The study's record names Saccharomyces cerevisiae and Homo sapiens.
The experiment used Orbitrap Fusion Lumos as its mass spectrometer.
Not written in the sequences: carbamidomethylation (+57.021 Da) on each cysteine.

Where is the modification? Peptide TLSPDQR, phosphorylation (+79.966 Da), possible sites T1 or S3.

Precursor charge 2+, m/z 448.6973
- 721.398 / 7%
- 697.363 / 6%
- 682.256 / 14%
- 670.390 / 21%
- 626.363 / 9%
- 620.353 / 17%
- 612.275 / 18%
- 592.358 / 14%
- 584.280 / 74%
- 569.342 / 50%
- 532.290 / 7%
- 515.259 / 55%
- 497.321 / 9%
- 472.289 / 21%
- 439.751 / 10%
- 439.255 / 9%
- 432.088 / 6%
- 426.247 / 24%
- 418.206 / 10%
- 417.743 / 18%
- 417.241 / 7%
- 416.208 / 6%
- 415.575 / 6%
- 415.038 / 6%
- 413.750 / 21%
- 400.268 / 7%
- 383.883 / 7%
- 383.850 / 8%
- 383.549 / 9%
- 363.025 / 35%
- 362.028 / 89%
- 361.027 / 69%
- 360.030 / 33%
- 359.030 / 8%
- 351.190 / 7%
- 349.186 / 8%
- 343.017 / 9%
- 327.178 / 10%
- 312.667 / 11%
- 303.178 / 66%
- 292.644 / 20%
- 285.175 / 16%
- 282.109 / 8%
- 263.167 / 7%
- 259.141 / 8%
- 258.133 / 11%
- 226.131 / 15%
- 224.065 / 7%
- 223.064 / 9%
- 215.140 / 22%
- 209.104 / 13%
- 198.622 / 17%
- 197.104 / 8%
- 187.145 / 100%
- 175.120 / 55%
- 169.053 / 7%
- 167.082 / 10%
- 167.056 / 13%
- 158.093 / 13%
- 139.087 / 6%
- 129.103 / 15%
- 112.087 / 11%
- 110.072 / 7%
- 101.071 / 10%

The modification resides on S3; written in full, TLS(+79.97)PDQR. Localization to S3 is in line with b2 at 215.140 and y5 at 682.256; localization to T1 is not.

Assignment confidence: 0.99
Peaks accounted for: 101.071 (imm Q) | 112.087 (imm R-NH3) | 158.093 (y1-NH3) | 175.120 (y1) | 187.145 (a2) | 215.140 (b2) | 258.133 (y4++) | 292.644 (y5-H3PO4++) | 303.178 (y2) | 349.186 (y6-H3PO4++) | 418.206 (y3) | 515.259 (y4) | 584.280 (y5-H3PO4) | 682.256 (y5) | 697.363 (y6-H3PO4)